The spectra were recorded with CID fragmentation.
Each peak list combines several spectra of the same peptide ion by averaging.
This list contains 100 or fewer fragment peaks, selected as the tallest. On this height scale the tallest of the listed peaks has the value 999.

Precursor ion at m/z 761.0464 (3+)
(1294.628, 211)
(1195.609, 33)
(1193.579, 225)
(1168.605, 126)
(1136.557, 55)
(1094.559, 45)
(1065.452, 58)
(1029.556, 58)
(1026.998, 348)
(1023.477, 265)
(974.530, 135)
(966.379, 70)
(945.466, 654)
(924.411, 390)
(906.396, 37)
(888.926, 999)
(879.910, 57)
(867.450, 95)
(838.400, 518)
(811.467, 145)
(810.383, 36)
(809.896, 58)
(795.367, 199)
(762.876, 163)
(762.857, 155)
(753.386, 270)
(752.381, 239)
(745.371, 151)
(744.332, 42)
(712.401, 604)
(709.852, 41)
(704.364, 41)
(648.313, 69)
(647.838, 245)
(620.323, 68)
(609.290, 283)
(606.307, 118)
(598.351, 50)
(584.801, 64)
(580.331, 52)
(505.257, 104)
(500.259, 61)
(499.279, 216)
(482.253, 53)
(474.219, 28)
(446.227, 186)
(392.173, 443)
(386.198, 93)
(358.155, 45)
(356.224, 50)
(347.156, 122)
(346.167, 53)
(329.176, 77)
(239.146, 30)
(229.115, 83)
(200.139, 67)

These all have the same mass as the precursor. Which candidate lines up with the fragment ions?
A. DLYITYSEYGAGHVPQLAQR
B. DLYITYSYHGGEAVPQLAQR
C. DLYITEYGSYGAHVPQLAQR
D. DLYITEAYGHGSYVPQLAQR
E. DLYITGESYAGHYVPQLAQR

Answer: E

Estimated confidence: 99%
Identified fragments:
y16(2+)	888.926
y17(2+)	945.466
y6	712.401
y15(2+)	838.400
b3	392.173
y18(2+)	1026.998
y13(2+)	745.371
y7	811.467
y8	974.530
y10	1168.605
b5	606.307
b4	505.257
b2	229.115
y11(2+)	620.323
y10(2+)	584.801
y14(2+)	809.896
y16-H2O(2+)	879.910
y9-NH3	1094.559
y14(2+)+i	810.383